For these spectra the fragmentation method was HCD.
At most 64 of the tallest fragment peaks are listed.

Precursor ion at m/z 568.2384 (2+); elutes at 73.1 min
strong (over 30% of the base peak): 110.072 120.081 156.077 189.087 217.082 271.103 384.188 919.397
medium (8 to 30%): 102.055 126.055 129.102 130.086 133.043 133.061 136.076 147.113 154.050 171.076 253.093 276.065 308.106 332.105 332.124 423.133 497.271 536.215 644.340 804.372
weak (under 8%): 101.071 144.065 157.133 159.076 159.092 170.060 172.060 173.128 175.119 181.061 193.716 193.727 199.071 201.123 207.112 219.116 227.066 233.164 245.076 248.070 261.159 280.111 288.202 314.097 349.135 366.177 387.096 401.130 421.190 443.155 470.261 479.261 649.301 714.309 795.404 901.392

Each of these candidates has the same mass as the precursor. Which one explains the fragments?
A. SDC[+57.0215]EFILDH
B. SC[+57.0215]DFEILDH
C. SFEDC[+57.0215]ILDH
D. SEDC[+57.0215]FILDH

Choice D, SEDC[+57.0215]FILDH.

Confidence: very strong, 99%
Fragment annotation: 102.06 immonium E, 110.07 immonium H, 120.08 immonium F, 133.04 immonium C(cam), 156.08 y1, 189.09 a2, 199.07 b2-18, 217.08 b2, 227.07 internal-ED-18, 233.16 internal-FI-28, 245.08 internal-ED, 248.07 internal-DC[+57.0215]-28, 253.09 y2-18, 261.16 internal-FI, 271.10 y2, 276.07 internal-DC[+57.0215], 280.11 internal-C[+57.0215]F-28, 308.11 internal-C[+57.0215]F, 314.10 b3-18, 332.11 b3, 366.18 y3-18, 384.19 y3, 421.19 internal-C[+57.0215]FI, 423.13 internal-DC[+57.0215]F, 479.26 y4-18, 497.27 y4, 536.22 internal-DC[+57.0215]FI, 644.34 y5, 804.37 y6, 901.39 y7-18, 919.40 y7